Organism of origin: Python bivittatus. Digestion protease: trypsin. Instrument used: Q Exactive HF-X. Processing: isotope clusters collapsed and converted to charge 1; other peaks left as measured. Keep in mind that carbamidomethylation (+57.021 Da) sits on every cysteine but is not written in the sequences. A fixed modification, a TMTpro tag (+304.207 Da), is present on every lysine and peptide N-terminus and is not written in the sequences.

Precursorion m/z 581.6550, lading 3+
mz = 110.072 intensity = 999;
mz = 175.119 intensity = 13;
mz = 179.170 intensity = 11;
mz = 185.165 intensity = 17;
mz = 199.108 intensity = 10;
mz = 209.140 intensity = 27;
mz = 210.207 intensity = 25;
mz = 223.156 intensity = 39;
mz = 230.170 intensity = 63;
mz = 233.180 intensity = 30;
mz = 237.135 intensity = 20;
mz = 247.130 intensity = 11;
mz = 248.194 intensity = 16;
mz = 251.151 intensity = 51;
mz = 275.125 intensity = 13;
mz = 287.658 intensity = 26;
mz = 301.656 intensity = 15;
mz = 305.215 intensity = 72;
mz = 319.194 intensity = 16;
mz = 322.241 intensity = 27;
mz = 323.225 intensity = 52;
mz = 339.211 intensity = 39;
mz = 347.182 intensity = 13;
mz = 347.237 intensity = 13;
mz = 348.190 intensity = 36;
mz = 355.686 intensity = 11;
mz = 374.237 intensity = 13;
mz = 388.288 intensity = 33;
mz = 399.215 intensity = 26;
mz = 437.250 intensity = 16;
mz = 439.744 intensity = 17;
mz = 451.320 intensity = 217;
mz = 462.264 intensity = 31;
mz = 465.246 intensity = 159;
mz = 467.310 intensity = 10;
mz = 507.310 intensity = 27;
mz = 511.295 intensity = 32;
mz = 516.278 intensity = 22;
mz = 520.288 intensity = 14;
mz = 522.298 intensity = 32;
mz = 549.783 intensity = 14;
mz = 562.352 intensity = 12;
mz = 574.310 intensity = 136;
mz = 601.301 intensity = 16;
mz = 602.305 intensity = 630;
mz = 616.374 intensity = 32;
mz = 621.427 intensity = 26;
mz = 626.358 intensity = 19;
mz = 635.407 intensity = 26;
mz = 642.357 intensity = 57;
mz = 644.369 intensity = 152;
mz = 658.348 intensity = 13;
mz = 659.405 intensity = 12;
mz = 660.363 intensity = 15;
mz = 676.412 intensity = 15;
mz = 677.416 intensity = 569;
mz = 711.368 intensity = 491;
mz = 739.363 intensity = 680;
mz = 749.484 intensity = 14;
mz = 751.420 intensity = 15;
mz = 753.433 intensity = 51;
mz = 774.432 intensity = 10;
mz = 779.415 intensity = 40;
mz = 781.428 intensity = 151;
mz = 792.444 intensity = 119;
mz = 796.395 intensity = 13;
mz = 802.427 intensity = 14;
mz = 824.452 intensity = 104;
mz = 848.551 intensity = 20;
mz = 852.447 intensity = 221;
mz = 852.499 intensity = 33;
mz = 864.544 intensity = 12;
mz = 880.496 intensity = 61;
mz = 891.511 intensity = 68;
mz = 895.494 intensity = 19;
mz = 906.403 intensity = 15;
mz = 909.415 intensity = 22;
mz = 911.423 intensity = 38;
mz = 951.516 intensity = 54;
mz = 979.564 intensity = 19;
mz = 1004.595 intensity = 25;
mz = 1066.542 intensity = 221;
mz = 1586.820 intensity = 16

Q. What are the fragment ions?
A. imm. H (110.072) | internal-HL-CO (223.156) | internal-HH-CO (247.130) | internal-HL (251.151) | internal-HH (275.125) | b2^2 (301.656) | cleaved tag (305.215) | y3^2 (339.211) | a1 (437.250) | y1 (451.320) | b1 (465.246) | y2-H2O (562.352) | a2 (574.310) | b2 (602.305) | y3-H2O (659.405) | y3 (677.416) | a3 (711.368) | b3 (739.363) | y4-H2O (774.432) | y4 (792.444) | a4 (824.452) | b4 (852.447) | y5 (891.511) | b5 (951.516) | y6 (1004.595) | b6 (1066.542)

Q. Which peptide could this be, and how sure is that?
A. CHHLVDPEK, probability 99%

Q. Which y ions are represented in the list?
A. y1, y3, y4, y5 and y6.

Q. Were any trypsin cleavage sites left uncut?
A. None present.

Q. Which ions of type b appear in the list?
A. b1, b2, b3, b4, b5 and b6.